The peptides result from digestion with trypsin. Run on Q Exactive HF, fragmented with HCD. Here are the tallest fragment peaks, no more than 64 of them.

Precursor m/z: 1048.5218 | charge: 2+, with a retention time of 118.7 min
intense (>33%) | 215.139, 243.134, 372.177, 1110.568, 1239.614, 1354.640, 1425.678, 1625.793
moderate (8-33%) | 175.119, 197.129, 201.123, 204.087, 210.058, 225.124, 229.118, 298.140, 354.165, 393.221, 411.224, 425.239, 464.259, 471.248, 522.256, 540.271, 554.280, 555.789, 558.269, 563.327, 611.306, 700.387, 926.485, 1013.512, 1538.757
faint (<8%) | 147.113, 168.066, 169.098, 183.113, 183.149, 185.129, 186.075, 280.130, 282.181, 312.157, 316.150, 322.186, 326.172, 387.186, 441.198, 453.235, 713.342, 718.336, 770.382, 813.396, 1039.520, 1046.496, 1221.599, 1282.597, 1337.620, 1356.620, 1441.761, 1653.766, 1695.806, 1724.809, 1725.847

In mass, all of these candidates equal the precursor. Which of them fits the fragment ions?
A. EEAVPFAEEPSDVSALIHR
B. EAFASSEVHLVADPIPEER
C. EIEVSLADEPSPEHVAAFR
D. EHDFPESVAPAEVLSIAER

C
The b and y ion matches total 1 for A, 2 for B, 20 for C and 1 for D.

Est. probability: 99%
Identified fragments:
  175.119 y1
  183.113 internal-SL-H2O
  185.129 internal-LA
  201.123 internal-SL
  215.139 a2
  225.124 b2-H2O
  229.118 internal-EV
  243.134 b2
  298.140 internal-EVS-H2O
  316.150 internal-EVS
  322.186 y2
  354.165 b3-H2O
  372.177 b3
  387.186 internal-SLAD
  393.221 y3
  453.235 b4-H2O
  464.259 y4
  471.248 b4
  540.271 b5-H2O
  555.789 y10^2+
  563.327 y5
  611.306 y11-H2O^2+
  700.387 y6
  713.342 y13^2+
  813.396 y15^2+
  926.485 y8
  1013.512 y9
  1039.520 prec-H2O^2+
  1110.568 y10
  1221.599 y11-H2O
  1239.614 y11
  1337.620 y12-NH3
  1354.640 y12
  1425.678 y13
  1538.757 y14
  1625.793 y15